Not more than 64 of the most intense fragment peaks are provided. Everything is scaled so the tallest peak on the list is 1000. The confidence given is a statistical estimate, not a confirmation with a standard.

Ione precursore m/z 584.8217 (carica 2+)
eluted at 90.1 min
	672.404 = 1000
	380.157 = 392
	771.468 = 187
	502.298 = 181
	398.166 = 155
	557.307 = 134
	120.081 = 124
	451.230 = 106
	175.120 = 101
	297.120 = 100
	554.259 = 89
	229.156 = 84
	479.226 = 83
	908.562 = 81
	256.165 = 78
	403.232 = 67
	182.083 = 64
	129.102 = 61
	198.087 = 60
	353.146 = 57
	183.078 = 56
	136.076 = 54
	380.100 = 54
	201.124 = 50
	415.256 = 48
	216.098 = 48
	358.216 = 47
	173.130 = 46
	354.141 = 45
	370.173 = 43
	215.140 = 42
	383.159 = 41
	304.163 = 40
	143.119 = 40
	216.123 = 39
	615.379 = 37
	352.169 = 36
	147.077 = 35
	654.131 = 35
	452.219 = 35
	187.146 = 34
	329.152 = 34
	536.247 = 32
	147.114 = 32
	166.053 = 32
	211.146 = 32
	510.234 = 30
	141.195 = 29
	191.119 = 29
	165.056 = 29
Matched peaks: y1 +R 175.120, y2 +E 304.163, y3 +V 403.232, y4 +V 502.298, y5 +L 615.379, y6 +G 672.404, y7 +V 771.468, b2 +[Gln->pyro-Glu]-QA 183.078, b3 +N 297.120, b4 +T 398.166, b6 +VG 554.259, b4-H2O 380.157, b5-H2O 479.226, b6-H2O 536.247, a4 370.173, int TV-CO 173.130, int NT-H2O 198.087, int TV 201.124, int NT 216.098
First choice: [Gln->pyro-Glu]-QANTVGLVVER - 99%
Molecular formula: C50H85N15O17; Error: +3.5 ppm; Intensity explained: 63%; From protein: 3-hydroxyanthranilate 3,4-dioxygenase isoform X1 (haao, A0AC58H0Y2); Residues: 158-168; Order taken from the database: Q1-A2

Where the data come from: The sample is from Danio rerio. Sample conditions: material: gut; genotype: wild type. Cleavage enzyme: trypsin. Instrument: Orbitrap Exploris 480 (fragmentation by HCD).